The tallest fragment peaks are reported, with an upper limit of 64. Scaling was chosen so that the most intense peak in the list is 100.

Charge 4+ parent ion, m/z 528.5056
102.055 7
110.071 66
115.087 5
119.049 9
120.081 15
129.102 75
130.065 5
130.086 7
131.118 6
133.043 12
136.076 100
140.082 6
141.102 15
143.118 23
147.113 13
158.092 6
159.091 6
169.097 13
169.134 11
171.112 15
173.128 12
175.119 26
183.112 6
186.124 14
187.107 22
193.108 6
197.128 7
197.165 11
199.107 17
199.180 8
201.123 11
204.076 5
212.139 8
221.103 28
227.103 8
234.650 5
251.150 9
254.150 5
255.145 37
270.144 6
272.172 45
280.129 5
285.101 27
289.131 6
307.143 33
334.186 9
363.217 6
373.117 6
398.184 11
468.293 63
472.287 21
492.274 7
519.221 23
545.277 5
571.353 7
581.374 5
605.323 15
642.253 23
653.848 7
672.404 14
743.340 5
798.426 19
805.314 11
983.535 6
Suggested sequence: M(+15.99)HLEDYPPEK(+57.02)GC(+57.02)IPVPR - fairly high
PTMs: oxidation on M1, carbamidomethylation on K10 and carbamidomethylation on C12 | Theoretical neutral mass: 2109.9976 Da | Precursor mass error: -2.0 ppm | Bond coverage: 12 of 16 | Neutral mass: 2109.993 Da | Residues whose order the peaks leave open: M1-H2, E4-D5, P8-E9, G11-C12
Matched peaks: {"102.055": "E immonium", "110.071": "H immonium", "133.043": "C(cam) immonium", "136.076": "Y immonium", "158.092": "y(1)-NH3", "169.134": "PV-CO internal", "175.119": "y(1)", "186.124": "y(3)²⁺", "197.128": "PV internal", "199.107": "PE-CO internal", "221.103": "b(2)-CH4SO", "227.103": "PE internal", "234.650": "y(4)²⁺", "251.150": "HL internal", "255.145": "y(2)-NH3", "272.172": "y(2)", "285.101": "b(2)", "334.186": "b(3)-CH4SO", "398.184": "b(3)", "468.293": "y(4)", "492.274": "y(8)²⁺", "581.374": "y(5)", "605.323": "y(10)²⁺", "642.253": "b(5)", "653.848": "y(11)²⁺", "798.426": "y(7)", "805.314": "b(6)", "983.535": "y(8)"}

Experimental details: Sampled organism(s): Mus musculus. Protein digestion was performed with trypsin. MS2 spectra: HCD, acquired on Q Exactive HF.